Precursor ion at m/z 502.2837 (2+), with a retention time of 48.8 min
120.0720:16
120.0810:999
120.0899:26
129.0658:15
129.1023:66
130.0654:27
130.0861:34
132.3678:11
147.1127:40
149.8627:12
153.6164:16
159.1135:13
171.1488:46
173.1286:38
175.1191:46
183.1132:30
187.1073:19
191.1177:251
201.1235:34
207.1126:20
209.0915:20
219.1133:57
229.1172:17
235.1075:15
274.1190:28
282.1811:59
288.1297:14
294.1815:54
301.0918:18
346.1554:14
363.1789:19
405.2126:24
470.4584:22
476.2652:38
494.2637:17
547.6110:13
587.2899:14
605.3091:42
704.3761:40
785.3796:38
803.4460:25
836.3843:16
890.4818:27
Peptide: ISVVEIMGR
Conf.: 0.99
Chemical formula: C43H78N12O13S; Precursor error: -0.4 ppm; Matched intensity: 17%; Bond coverage: 7 of 8; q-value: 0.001; Neutral mass: 1002.553 Da; Order not shown by the fragments: M7-G8
Marked peaks:
- y(1), 175.1191
- y(3), 363.1789
- y(4), 476.2652
- y(5), 605.3091
- y(6), 704.3761
- y(7), 803.4460
- y(8), 890.4818
- b(2), 201.1235
- y(3)-NH3, 346.1554
- b(2)-H2O, 183.1132
- b(3)-H2O, 282.1811
- a(2), 173.1286

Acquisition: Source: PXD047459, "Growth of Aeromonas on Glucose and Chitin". The study's record names Aeromonas bestiarum and Aeromonas rivuli. Experimental condition: strain: DSM 13956; material: culture supernatant (secretome); medium: M9 minimal medium with amorphous chitin 0.5 g/L. Cleaved with trypsin. The fragmentation method was HCD, and the measurements were made on Q Exactive HF.